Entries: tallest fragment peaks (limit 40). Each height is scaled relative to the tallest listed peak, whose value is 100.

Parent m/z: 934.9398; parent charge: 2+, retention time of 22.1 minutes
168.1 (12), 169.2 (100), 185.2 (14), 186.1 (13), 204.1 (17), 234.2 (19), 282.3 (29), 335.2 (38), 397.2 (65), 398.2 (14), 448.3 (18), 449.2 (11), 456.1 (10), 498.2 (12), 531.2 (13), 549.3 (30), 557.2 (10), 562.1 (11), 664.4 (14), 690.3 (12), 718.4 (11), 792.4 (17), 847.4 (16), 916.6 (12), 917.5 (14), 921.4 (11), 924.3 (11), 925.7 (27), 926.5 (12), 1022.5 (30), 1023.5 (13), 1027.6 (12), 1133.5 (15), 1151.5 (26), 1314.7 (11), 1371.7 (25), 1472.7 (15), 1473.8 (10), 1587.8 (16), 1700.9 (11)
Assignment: PALDTGYETEQDTITSK, almost certain, 99%
Modifications: none; Calculated mass: 1867.8687 Da; Error: -2.0 ppm; Share of listed intensity explained: 80%; Backbone bonds with an ion: 14 of 16; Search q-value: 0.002; Protein match: Semaphorin-4D (Sema4d, O09126); Protein positions: 808-824; Measured neutral mass: 1867.865 Da; Order not shown by the fragments: P1-A2, S16-K17
Annotated peaks:
- b2, 169.2
- y2, 234.2
- b3, 282.3
- y3, 335.2
- b4, 397.2
- b4 isotope, 398.2
- y4, 448.3
- b5, 498.2
- y5-H2O, 531.2
- y5, 549.3
- y6, 664.4
- a7, 690.3
- b7, 718.4
- y7, 792.4
- b8, 847.4
- y8, 921.4
- precursor-H2O 2+, 925.7
- y9, 1022.5
- y9 isotope, 1023.5
- y10-H2O, 1133.5
- y10, 1151.5
- y11, 1314.7
- y12, 1371.7
- y13, 1472.7
- y13 isotope, 1473.8
- y14, 1587.8
- y15, 1700.9

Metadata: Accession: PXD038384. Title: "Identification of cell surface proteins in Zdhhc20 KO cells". Material from Mus musculus was analysed. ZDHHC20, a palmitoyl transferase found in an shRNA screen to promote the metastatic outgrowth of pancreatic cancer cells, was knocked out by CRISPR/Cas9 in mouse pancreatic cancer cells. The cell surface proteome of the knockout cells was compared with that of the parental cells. Conditions of this sample: material: pancreatic cancer cells; genotype: wild type (parental); extract: cell surface biotinylation enrichment. Peptides were produced with trypsin as the protease. Setup: Orbitrap Fusion Lumos, HCD. Fragment tolerance: 0.5 m/z.